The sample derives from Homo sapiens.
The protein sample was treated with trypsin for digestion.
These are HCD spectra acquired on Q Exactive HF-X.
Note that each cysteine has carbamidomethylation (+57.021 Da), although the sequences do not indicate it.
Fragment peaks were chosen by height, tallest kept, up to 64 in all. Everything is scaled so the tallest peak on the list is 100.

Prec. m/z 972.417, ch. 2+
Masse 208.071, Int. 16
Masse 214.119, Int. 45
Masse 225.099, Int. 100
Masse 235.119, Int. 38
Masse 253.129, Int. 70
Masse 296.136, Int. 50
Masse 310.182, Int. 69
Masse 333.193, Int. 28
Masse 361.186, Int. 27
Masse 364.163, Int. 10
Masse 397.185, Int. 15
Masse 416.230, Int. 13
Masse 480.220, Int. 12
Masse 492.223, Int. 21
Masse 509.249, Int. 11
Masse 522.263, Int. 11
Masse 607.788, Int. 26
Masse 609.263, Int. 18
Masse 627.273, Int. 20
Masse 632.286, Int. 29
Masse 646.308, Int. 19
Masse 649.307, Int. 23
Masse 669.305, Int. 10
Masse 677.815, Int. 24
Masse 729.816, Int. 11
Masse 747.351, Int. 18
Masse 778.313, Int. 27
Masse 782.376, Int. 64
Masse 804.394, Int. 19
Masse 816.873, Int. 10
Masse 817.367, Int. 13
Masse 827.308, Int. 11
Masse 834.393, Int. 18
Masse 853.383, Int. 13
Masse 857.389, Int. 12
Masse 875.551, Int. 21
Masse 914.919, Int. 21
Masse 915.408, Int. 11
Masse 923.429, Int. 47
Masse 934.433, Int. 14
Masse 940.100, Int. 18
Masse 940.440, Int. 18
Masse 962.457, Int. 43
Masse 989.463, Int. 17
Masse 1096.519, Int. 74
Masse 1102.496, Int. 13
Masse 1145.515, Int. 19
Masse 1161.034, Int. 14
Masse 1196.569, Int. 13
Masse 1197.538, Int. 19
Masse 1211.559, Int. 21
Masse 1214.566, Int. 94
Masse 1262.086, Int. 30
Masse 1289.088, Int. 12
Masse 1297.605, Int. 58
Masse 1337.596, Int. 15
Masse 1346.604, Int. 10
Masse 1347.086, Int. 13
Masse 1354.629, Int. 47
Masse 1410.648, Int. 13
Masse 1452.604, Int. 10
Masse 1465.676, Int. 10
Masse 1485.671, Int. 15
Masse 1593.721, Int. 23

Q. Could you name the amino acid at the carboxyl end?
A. The residue is histidine (H).

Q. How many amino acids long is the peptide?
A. It has 17 residues.

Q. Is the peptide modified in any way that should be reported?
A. Yes, the peptide is modified: phosphorylation on T7.

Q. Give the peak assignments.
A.
y2 +PH 253.129
y4 +QQ 509.249
y5 +H 646.308
y6 +T 747.351
y8 +NQ 989.463
y10 +PQ 1214.566
y10^2 607.788
y12 +GT[Phospho] 1452.604
b3 +AAA 214.119
b4 +F 361.186
b5 +M 492.223
b8 +GT[Phospho]P 827.308
y2-H2O 235.119
y3-NH3 364.163
y10-H2O 1196.569
y10-NH3 1197.538
y11-H3PO4 1297.605
y11-H3PO4^2 649.307
y12-H3PO4 1354.629
y12-H3PO4^2 677.815
y13-H3PO4 1485.671
y14-H3PO4^2 816.873
b7-H3PO4 632.286
b9-H3PO4 857.389
b13-H3PO4 1337.596
b13-H3PO4^2 669.305
b14-H3PO4 1465.676
b15-H3PO4 1593.721
a4 333.193
parent-H3PO4^2 923.429

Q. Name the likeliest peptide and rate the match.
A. AAAFMGT[Phospho]PQNQTHQQPH (confidence 0.99)

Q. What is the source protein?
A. Treslin (TICRR, Q7Z2Z1), residues 1254 to 1270.

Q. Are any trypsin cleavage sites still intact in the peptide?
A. No missed cleavages.